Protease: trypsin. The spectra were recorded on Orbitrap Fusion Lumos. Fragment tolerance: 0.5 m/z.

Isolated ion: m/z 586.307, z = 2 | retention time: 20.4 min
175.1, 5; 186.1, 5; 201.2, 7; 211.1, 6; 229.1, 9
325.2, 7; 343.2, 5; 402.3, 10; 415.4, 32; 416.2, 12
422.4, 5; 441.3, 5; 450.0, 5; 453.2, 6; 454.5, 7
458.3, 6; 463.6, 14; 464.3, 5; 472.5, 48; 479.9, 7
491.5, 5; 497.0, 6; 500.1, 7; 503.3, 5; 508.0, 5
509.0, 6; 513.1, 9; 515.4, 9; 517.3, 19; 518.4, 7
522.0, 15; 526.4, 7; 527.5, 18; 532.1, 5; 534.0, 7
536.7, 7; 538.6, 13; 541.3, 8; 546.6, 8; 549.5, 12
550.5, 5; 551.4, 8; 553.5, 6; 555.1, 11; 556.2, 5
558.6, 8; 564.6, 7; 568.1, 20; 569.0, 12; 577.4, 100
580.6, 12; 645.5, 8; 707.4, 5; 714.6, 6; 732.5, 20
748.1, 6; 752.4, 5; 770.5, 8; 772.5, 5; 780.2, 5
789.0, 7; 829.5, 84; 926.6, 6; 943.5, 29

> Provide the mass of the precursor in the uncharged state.
That works out to 1170.599 Da: (m/z − 1.00728) × 2.

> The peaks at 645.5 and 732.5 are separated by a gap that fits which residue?
Between the peaks lies a gap of 87.0, matching serine (S), for which the residue mass is 87.0.

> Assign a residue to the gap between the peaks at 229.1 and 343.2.
A residue mass of 114.0, that of asparagine (N), matches the observed gap of 114.1.

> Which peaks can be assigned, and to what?
175.1 (y1) | 402.3 (y3) | 517.3 (y4) | 645.5 (y5) | 732.5 (y6) | 829.5 (y7) | 415.4 (y7^2) | 943.5 (y8) | 472.5 (y8^2) | 522.0 (y9^2) | 229.1 (b2) | 343.2 (b3) | 770.5 (b7) | 513.1 (y9-H2O^2) | 211.1 (b2-H2O) | 325.2 (b3-H2O) | 422.4 (b4-H2O) | 752.4 (b7-H2O) | 201.2 (a2) | 577.4 (p-H2O^2) | 518.4 (y4 M+1)

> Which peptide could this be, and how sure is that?
EVNPSKDVQR
Assignment confidence: near certain, 99%
Alternative assignments: none found

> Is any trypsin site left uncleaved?
Missed cleavage count: 1; located after K6.